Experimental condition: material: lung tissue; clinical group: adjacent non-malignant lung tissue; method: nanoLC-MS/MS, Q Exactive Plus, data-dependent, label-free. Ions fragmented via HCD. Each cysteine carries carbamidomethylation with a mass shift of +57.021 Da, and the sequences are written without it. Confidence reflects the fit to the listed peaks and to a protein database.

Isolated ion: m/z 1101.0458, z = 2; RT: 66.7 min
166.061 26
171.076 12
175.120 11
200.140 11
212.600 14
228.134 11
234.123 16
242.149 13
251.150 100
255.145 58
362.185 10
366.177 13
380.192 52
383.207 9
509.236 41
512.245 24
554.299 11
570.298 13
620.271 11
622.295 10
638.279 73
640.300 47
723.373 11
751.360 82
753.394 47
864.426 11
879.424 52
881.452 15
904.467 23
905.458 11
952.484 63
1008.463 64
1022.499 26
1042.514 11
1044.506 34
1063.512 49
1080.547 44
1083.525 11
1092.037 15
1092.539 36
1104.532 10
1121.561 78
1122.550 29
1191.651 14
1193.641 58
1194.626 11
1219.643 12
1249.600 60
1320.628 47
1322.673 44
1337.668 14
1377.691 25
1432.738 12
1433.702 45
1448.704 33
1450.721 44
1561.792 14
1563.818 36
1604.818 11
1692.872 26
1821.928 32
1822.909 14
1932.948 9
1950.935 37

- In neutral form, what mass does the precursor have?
  The calculation (m/z − 1.00728) × 2 returns 2200.077 Da.

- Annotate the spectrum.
  255.15 = y2, 383.21 = y3, 512.25 = y4, 640.30 = y5, 753.39 = y6, 881.45 = y7, 952.48 = y8, 1080.55 = y9, 1193.64 = y10, 1322.67 = y11, 1450.72 = y12, 1563.82 = y13, 1692.87 = y14, 1821.93 = y15, 1950.94 = y16, 1044.51 = y17++, 251.15 = b2, 380.19 = b3, 509.24 = b4, 638.28 = b5, 751.36 = b6, 879.42 = b7, 1008.46 = b8, 1121.56 = b9, 1249.60 = b10, 1320.63 = b11, 1448.70 = b12, 1561.79 = b13, 1042.51 = b17++, 366.18 = y3-NH3, 622.30 = y5-H2O, 864.43 = y7-NH3, 1063.51 = y9-NH3, 1432.74 = y12-H2O, 1433.70 = y12-NH3, 1932.95 = y16-H2O, 362.19 = b3-H2O, 620.27 = b5-H2O, 1104.53 = b9-NH3, 723.37 = a6, 1092.04 = parent-H2O++, 1092.54 = parent-NH3++, 242.15 = internal IQ

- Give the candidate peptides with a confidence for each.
  LHEEEIQELQAQIQEQHV (99%)

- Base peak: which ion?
  m/z 251.150 is due to b2, that is, the first 2 residues (LH), charge 1+.